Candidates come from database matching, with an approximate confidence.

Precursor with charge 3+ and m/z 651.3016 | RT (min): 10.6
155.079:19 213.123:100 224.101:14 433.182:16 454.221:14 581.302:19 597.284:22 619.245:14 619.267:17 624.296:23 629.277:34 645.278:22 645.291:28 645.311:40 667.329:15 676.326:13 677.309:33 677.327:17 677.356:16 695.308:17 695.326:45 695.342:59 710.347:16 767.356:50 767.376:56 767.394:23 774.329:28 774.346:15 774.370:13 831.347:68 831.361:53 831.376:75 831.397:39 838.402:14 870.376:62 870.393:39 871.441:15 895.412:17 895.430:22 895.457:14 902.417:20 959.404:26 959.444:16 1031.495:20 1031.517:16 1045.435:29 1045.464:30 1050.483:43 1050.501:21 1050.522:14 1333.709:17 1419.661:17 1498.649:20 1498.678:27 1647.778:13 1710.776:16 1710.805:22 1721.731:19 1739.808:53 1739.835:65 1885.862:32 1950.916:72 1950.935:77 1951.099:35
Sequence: GPSPPSTAPGGSGAGEERM[Oxidation]PP
ID confidence: 0.99
PTMs: oxidation on M19 | Molecular formula: C80H126N24O31S | Calculated mass: 1950.8742 Da | Share of listed intensity explained: 44% | Bonds covered: 10 of 20 | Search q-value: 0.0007 | Protein match: Interleukin-2 receptor subunit beta (IL2RB, P14784) | Location: 437-457 | Protein's organism: Homo sapiens | Residues whose order the peaks leave open: G1-P2, P4-T7, P9-S12, E17-M19
Annotated peaks:
155.079 19 b2
213.123 100 y2
224.101 14 b3-H2O
433.182 16 int(ERM[Oxidation])
454.221 14 none
581.302 19 y5-CH4SO
597.284 22 y13-CH4SO++
619.245 14 none
619.267 17 none
624.296 23 b7
629.277 34 y13++
645.278 22 none
645.291 28 prec-H2O+++
645.311 40 y5
667.329 15 none
676.326 13 none
677.309 33 none
677.327 17 b8-H2O
677.356 16 none
695.308 17 none
695.326 45 none
695.342 59 b8
710.347 16 y6-CH4SO
767.356 50 none
767.376 56 y7-CH4SO
767.394 23 none
774.329 28 none
774.346 15 y6
774.370 13 b9-H2O
831.347 68 none
831.361 53 y7
831.376 75 none
831.397 39 b10-H2O
838.402 14 y8-CH4SO
870.376 62 none
870.393 39 b19++
871.441 15 none
895.412 17 none
895.430 22 y9-CH4SO
895.457 14 none
902.417 20 y8
959.404 26 none
959.444 16 y9
1031.495 20 none
1031.517 16 none
1045.435 29 none
1045.464 30 none
1050.483 43 b13
1050.501 21 none
1050.522 14 none
1333.709 17 none
1419.661 17 none
1498.649 20 y16-H2O
1498.678 27 none
1647.778 13 none
1710.776 16 y18
1710.805 22 none
1721.731 19 b19-H2O
1739.808 53 b19
1739.835 65 none
1885.862 32 none
1950.916 72 none
1950.935 77 none
1951.099 35 none

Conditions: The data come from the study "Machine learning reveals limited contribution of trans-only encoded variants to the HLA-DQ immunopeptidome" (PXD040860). Sample organism: Homo sapiens. Recorded for this sample: run type: fraction series; strain: IHW09031; material: HLA-homozygous B lymphoblastoid cells; medium: RPMI with 15% fetal bovine serum and sodium pyruvate; extract: HLA-DQ-bound peptides (SPVL3 antibody affinity eluate); fraction: RP-HPLC fraction 19. Proteolytic digestion was not part of the sample preparation. Instrument used: TripleTOF 5600.